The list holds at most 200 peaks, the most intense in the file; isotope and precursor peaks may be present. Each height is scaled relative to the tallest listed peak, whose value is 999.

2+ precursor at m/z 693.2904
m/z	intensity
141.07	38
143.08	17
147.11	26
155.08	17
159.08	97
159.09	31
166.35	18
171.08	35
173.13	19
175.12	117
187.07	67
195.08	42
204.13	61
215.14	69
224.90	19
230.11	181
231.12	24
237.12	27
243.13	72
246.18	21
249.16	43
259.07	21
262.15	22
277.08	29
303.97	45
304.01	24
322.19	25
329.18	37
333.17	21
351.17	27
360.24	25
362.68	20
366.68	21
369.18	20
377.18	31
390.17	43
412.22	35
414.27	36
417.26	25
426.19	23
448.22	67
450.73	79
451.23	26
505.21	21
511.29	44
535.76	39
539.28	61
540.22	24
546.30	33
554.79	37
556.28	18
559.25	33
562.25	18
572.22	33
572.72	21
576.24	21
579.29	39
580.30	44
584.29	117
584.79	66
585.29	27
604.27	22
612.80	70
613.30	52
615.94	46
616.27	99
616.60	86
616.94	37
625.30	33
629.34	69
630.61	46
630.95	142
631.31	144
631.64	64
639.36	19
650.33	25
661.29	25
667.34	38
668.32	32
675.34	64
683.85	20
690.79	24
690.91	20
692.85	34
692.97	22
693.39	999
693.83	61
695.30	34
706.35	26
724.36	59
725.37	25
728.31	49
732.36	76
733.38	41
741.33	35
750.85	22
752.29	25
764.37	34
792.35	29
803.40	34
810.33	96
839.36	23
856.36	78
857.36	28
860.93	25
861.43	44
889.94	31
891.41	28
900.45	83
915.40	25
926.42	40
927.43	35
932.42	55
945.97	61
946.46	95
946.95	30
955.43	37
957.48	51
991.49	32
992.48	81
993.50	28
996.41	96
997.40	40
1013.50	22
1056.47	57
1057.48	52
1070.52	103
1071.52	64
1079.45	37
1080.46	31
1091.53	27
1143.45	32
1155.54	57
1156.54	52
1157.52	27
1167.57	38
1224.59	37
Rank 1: IEM(+15.99)WDSM(+15.99)QEGK, good, 90%
Molecular formula: C57H88N14O22S2
Calculated mass: 1384.5639 Da
Precursor mass error: +1.7 ppm
Cleavages seen: 7 of 10
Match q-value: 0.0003
Protein match: Selenoprotein S (SELENOS, Q2KI76)
Protein positions: 116-126
Organism: Bos taurus
Observed mass: 1384.566 Da
Residues whose order the peaks leave open: I1-E2, S6-Q8
Annotation:
m/z 147.11: y1
m/z 159.09: imm(W)
m/z 204.13: y2
m/z 215.14: a2
m/z 243.13: b2
m/z 333.17: y3
m/z 390.17: b3
m/z 540.22: y9-CH4SO^2
m/z 572.22: y9^2
m/z 572.72: y9^2 isotope
m/z 631.31: y6-CH4SO
m/z 661.29: parent-CH4SO^2
m/z 695.30: y6
m/z 810.33: y7
m/z 996.41: y8
m/z 997.40: y8 isotope
m/z 1079.45: y9-CH4SO
m/z 1080.46: y9-CH4SO isotope
m/z 1143.45: y9

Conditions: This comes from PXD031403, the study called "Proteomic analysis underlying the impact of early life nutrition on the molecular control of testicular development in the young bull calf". The sample comes from Bos taurus. Sample details: material: testes parenchyma. The digest was prepared with trypsin. Spectra were acquired by HCD fragmentation; the instrument was Q Exactive.